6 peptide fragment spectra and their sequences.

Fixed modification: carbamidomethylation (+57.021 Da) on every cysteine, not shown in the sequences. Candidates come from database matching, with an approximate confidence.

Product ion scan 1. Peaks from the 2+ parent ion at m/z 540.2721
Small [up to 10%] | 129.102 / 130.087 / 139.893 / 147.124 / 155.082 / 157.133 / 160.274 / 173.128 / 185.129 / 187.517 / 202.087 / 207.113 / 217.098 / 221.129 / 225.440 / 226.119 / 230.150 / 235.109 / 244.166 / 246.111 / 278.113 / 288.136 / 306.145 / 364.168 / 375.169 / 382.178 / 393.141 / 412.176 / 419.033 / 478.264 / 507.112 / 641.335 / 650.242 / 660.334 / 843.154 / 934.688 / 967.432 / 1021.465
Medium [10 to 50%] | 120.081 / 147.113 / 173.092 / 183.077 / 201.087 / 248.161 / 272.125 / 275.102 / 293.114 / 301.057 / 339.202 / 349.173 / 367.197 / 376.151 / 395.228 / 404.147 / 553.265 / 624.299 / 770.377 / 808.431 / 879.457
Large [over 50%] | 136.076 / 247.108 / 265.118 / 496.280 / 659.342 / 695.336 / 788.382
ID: EAALAAGFSDK
Confidence: confident, 99%
Share of listed intensity explained: 34%
Matched peaks:
- y7, 695.34
- y6, 624.30
- b3, 272.13
- y9, 879.46
- F immonium, 120.08
- y8, 808.43
- y5, 553.27
- y3, 349.17
- y1, 147.11
- b2, 201.09
- a2, 173.09
- b4-H2O, 367.20
- b2-H2O, 183.08
- y1-H2O, 129.10
- y1-NH3, 130.09

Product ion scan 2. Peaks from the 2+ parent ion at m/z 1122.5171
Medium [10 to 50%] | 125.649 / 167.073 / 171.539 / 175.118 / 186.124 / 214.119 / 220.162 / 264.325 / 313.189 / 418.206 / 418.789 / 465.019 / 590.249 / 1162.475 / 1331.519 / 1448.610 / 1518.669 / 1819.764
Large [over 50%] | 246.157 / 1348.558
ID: NVVIGNEAVWTNNNEGDGDAR
Confidence: probable, 90%
Share of listed intensity explained: 76%
Protein: Secernin-3 (LOC113495543, A0A7E5VP53)
Matched peaks:
- y12, 1348.56
- y2, 246.16
- y11, 1162.48
- b2, 214.12
- b3, 313.19
- a2, 186.12
- y1, 175.12
- y4, 418.21
- y14, 1518.67
- y12-NH3, 1331.52
- y6, 590.25

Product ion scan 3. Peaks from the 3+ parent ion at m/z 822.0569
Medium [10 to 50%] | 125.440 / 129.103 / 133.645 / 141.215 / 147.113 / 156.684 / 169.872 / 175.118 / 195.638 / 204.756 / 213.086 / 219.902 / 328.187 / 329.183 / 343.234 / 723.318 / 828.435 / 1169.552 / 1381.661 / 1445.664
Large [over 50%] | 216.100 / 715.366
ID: TNIFSLQNTPDEM[+15.9949]EIEQDPVK
Confidence: probable, 90%
Share of listed intensity explained: 65%
Protein: Breast cancer type 1 susceptibility protein-like isoform X1 (LOC113497643, A0A7E5VXI2)
Matched peaks:
- b2, 216.10
- y6, 715.37
- b3, 329.18
- y12, 1445.66
- y7, 828.44
- y3, 343.23
- y12^2+, 723.32
- internal-PD, 213.09
- y1, 147.11
- y1-H2O, 129.10

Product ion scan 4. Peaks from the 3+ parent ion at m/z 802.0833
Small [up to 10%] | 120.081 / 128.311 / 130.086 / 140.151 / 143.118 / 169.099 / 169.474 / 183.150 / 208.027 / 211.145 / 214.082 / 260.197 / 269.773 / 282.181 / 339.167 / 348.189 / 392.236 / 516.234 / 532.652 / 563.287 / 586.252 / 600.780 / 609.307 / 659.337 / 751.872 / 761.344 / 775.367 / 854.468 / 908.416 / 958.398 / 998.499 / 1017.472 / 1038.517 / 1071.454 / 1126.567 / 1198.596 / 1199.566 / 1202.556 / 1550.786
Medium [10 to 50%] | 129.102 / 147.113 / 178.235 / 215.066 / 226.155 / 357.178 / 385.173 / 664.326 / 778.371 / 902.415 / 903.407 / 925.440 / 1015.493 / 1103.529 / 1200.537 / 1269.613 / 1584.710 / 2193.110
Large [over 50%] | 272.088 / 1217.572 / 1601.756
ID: LPTTDTPKPAIGSSIFNTSQNSK
Confidence: probable, 90%
Share of listed intensity explained: 23%
Protein: Nuclear pore complex protein Nup50-like (LOC113507998, A0A7E5X0P3)
Matched peaks:
- y8, 925.44
- y7, 778.37
- y6, 664.33
- y1, 147.11
- y12, 1269.61
- y1-H2O, 129.10
- y9, 1038.52
- y1-NH3, 130.09
- a2, 183.15
- y3, 348.19
- y15, 1550.79
- b2, 211.15
- internal-PAI, 282.18
- y8-NH3, 908.42
- internal-PTTDT, 516.23
- y7-NH3, 761.34
- b8, 854.47
- F immonium, 120.08

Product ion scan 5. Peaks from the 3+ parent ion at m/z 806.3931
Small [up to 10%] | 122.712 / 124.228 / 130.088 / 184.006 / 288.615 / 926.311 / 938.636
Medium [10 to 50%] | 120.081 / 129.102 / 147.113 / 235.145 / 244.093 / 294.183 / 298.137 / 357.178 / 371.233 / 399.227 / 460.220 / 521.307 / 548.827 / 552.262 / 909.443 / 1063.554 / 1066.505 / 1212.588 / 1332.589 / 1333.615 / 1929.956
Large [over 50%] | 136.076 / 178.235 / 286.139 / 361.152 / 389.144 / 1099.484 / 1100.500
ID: [-17.0265]-QNYVLNEIKHEDSDLDNLFK
Confidence: probable, 90%
Share of listed intensity explained: 47%
Protein: Uncharacterized protein LOC113503217 isoform X1 (LOC113503217, A0A7E5WJJ8)
Matched peaks:
- Y immonium, 136.08
- b3, 389.14
- a3, 361.15
- internal-LNE, 357.18
- y11, 1332.59
- y16, 1929.96
- y2, 294.18
- F immonium, 120.08
- y9, 1066.51
- internal-NE, 244.09
- y1, 147.11
- y1-H2O, 129.10
- y4, 521.31
- y1-NH3, 130.09

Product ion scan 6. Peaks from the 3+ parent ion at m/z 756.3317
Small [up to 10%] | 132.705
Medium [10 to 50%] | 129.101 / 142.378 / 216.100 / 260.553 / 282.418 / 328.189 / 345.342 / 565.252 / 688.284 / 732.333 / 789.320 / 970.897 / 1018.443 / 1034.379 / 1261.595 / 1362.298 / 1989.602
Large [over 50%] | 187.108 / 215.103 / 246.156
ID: DVLTNFDSNDQGNDKENDAR
Confidence: probable, 90%
Share of listed intensity explained: 63%
Protein: RING-type E3 ubiquitin transferase (LOC113504135, A0A7E5WMW4)
Matched peaks:
- y2, 246.16
- a2, 187.11
- b2, 215.10
- y9, 1018.44
- y12^2+, 688.28
- y14^2+, 789.32
- y10-NH3^2+, 565.25
- b3, 328.19

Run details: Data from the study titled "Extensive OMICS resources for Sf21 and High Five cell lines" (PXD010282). Species in the dataset: Spodoptera frugiperda and Trichoplusia ni. Digestion enzyme: trypsin. Processing: isotope clusters collapsed and converted to charge 1; other peaks left as measured.